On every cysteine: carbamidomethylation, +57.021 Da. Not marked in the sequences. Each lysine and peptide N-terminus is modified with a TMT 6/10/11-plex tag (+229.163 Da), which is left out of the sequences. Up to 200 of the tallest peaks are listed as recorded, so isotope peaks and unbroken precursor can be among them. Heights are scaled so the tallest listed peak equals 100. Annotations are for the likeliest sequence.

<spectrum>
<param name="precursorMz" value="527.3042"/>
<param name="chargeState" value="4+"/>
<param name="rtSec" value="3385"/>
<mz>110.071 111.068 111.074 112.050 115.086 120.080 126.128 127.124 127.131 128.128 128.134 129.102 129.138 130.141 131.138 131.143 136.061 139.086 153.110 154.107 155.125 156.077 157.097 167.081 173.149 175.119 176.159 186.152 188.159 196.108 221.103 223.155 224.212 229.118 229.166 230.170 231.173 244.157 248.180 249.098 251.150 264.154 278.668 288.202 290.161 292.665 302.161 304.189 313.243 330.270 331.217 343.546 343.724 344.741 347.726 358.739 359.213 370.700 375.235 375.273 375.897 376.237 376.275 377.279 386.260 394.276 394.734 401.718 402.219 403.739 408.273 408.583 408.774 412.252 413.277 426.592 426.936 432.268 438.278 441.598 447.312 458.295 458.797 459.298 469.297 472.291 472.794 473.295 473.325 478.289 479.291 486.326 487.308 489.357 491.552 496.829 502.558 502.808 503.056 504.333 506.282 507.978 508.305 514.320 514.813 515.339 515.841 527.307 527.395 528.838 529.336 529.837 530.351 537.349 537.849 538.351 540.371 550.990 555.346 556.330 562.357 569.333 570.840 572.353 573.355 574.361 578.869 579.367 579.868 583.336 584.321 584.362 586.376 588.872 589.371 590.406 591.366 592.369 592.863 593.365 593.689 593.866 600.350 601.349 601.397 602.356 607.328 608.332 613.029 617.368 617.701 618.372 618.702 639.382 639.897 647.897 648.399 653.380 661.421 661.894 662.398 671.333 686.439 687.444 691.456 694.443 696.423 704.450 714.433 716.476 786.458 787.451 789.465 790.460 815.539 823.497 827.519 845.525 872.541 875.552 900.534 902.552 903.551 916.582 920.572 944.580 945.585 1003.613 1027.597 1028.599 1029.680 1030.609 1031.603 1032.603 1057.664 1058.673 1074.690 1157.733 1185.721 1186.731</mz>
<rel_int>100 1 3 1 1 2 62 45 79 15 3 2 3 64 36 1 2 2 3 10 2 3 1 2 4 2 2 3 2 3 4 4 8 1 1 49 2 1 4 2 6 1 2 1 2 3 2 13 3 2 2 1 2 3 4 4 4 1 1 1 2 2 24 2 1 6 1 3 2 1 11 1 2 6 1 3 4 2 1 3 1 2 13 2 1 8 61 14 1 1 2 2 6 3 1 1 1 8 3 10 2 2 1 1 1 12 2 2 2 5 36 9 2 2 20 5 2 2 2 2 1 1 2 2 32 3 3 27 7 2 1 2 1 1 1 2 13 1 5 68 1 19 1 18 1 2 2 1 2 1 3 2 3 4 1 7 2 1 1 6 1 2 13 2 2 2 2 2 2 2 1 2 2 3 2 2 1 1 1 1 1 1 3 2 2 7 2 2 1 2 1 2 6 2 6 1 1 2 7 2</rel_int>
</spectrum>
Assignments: {"376.275": "y1 +K", "504.333": "y2 +Q", "671.333": "y3 +S(+79.97)", "583.336": "y10 3+", "359.213": "b1 +E", "716.476": "b2 +K", "358.739": "b2 2+", "815.539": "b3 +V", "408.273": "b3 2+", "944.580": "b4 +E", "472.794": "b4 2+", "1057.664": "b5 +L", "529.336": "b5 2+", "1185.721": "b6 +Q", "593.365": "b6 2+", "661.894": "b7 2+ +H", "441.598": "b7 3+", "479.291": "b8 3+ +I", "486.326": "y2-H2O", "487.308": "y2-NH3", "244.157": "y2-NH3 2+", "573.355": "y3-H3PO4", "686.439": "y4-H3PO4", "343.724": "y4-H3PO4 2+", "823.497": "y5-H3PO4", "412.252": "y5-H3PO4 2+", "584.362": "b6-H2O 2+", "653.380": "b7-NH3 2+", "331.217": "a1", "916.582": "a4", "1157.733": "a6", "502.808": "prec-H3PO4 4+", "223.155": "HI-CO internal", "229.118": "VE internal", "251.150": "HI internal", "586.376": "KVE internal", "110.071": "Imm-H", "230.170": "tag ion", "126.128": "reporter ion", "127.124": "reporter ion", "127.131": "reporter ion", "128.128": "reporter ion", "128.134": "reporter ion", "129.138": "reporter ion", "130.141": "reporter ion", "131.138": "reporter ion", "131.143": "reporter ion", "111.074": "Imm-H isotope", "231.173": "tag ion isotope", "377.279": "y1 isotope", "408.774": "b3 2+ isotope", "473.295": "b4 2+ isotope", "503.056": "prec-H3PO4 4+ isotope", "529.837": "b5 2+ isotope", "574.361": "y3-H3PO4 isotope", "593.866": "b6 2+ isotope", "662.398": "b7 2+ isotope", "687.444": "y4-H3PO4 isotope", "945.585": "b4 isotope", "1058.673": "b5 isotope", "1186.731": "b6 isotope"}
Best candidate: EKVELQHIS(+79.97)QK (prob. 0.99)
Modifications: phosphorylation on S9
Chemical formula: C82[13C]12H160N20[15N]3O28P
Calculated mass: 2105.1854 Da
Explained intensity: 68%
Cleavages seen: 10 of 10
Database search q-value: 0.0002
Organism: Homo sapiens

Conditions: Species sampled: Homo sapiens. Digestion enzyme: trypsin. Measured on Q Exactive.